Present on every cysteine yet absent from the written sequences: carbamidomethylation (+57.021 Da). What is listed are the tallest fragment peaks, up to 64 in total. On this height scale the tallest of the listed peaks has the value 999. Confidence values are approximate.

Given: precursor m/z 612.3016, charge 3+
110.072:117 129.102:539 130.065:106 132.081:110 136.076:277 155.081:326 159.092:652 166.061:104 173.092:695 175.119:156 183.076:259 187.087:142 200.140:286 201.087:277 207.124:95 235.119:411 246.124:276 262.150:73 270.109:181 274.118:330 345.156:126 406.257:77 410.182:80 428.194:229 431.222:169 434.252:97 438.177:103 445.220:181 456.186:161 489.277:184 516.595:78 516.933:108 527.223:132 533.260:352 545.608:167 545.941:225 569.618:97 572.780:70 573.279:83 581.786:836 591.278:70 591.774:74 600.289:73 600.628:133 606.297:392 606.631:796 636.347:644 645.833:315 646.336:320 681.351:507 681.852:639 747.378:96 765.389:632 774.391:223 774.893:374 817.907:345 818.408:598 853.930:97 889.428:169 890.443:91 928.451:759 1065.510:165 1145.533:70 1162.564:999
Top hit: EASWAKPHYEFNLSR, 0.99
Elemental formula: C84H119N23O24
Calculated mass: 1833.8798 Da
Precursor mass error: +1.7 ppm
Share of listed intensity explained: 86%
Bond coverage: 12 of 14
Protein match: Ligand-dependent corepressor (LCOR, Q96JN0)
Position in protein: 192-206
Neutral mass: 1833.883 Da
Assignments:
175.12,y1
262.15,y2
489.28,y4
636.35,y5
765.39,y6
928.45,y7
1065.51,y8
533.26,y8++
1162.56,y9
581.79,y9++
645.83,y10++
681.35,y11++
774.39,y12++
516.60,y12+++
817.91,y13++
545.61,y13+++
201.09,b2
747.38,y6-H2O
1145.53,y9-NH3
572.78,y9-H2O++
183.08,b2-H2O
270.11,b3-H2O
456.19,b4-H2O
527.22,b5-H2O
889.43,b8-H2O
445.22,b8-H2O++
591.28,b10-H2O++
173.09,a2
606.30,p-H2O+++
606.63,p-NH3+++
200.14,internal-AK
207.12,internal-PH-CO
235.12,internal-PH
246.12,internal-SW-CO
274.12,internal-SW
345.16,internal-ASW
434.25,internal-AKPH
110.07,H immonium
136.08,Y immonium
159.09,W immonium
516.93,y12+++ isotope
545.94,y13+++ isotope
573.28,y9-H2O++ isotope
591.77,b10-H2O++ isotope
646.34,y10++ isotope
681.85,y11++ isotope
774.89,y12++ isotope
818.41,y13++ isotope

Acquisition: The sample under study is from Homo sapiens. The digestion used trypsin. Which fragmentation method? HCD.